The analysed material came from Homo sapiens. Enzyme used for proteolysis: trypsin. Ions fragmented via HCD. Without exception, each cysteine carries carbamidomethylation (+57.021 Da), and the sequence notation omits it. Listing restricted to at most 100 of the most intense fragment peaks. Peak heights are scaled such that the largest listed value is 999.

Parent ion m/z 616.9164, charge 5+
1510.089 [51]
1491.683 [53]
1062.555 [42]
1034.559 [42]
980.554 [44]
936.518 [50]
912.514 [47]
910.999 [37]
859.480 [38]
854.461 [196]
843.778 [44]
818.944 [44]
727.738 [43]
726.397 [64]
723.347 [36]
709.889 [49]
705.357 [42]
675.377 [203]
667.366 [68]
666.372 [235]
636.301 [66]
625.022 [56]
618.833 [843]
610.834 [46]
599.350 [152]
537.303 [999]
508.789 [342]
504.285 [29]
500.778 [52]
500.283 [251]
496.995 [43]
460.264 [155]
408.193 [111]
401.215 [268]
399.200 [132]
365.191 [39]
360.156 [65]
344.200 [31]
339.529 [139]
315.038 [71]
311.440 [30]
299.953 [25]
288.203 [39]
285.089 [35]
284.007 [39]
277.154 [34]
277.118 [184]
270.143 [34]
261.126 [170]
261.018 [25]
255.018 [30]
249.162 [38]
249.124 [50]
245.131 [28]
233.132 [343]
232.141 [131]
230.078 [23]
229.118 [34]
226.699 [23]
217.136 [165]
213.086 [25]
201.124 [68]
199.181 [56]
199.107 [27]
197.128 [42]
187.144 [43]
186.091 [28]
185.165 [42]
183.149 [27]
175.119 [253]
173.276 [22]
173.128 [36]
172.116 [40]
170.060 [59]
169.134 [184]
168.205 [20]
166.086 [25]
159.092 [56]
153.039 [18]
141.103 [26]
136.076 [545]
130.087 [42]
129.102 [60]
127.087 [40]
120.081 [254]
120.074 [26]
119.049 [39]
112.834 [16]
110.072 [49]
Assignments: y1 = 175.119 | y2 = 288.203 | y6 = 666.372 | y8++ = 460.264 | y9++ = 508.789 | y9+++ = 339.529 | y10++ = 537.303 | y11++ = 618.833 | y12++ = 675.377 | y15++ = 818.944 | y16++ = 854.461 | y17++ = 910.999 | b2 = 261.126 | b3 = 408.193 | b5 = 636.301 | y9-NH3++ = 500.283 | b2-CH4SO = 197.128 | a2 = 233.132 | internal VT-CO = 173.128 | internal VT = 201.124 | internal EV = 229.118 | internal FE-CO = 249.124 | internal LY-CO = 249.162 | internal FE = 277.118 | internal LY = 277.154 | internal EVM = 360.156 | internal NHI = 365.191 | Imm-H = 110.072 | Imm-F = 120.081 | Imm-Y = 136.076
Likeliest peptide: M[Oxidation]IFEVMQNNHIASVTLYGPPRPGSHLR
Chance of being right: 0.99
Bond coverage: 14 of 26
Source protein: Phagosome assembly factor 1 (PHAF1, Q9BSU1)
Residues: 391-417
Species: Homo sapiens